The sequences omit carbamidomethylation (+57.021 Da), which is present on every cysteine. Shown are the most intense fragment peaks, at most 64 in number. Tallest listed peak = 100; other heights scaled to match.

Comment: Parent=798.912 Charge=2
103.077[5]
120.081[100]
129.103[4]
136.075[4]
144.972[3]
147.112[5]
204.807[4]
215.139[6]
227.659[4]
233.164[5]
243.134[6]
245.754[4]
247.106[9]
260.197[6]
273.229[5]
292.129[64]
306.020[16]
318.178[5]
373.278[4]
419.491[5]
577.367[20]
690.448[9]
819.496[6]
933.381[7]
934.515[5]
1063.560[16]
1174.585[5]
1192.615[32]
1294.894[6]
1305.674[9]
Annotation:
immonium F 120.081
y1-H2O 129.103
y1 147.112
internal IE-CO 215.139
internal IE 243.134
y2 260.197
b3 292.129
internal GFI 318.178
y3 373.278
y5 577.367
y6 690.448
y7 819.496
y8 934.515
y9 1063.560
y10-H2O 1174.585
y10 1192.615
y11 1305.674
Best candidate: SGFIEEDELGFILK (99%)
Calculated monoisotopic mass: 1595.8083 Da | Matched intensity: 80% | Bond coverage: 10 of 13 | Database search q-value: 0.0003 | Species: Homo sapiens | Observed mass: 1595.809 Da

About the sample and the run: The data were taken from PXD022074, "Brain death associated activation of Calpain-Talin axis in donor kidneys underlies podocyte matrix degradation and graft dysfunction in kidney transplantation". Biological source: Homo sapiens. The proteins were cleaved with trypsin. Recorded on Q Exactive HF.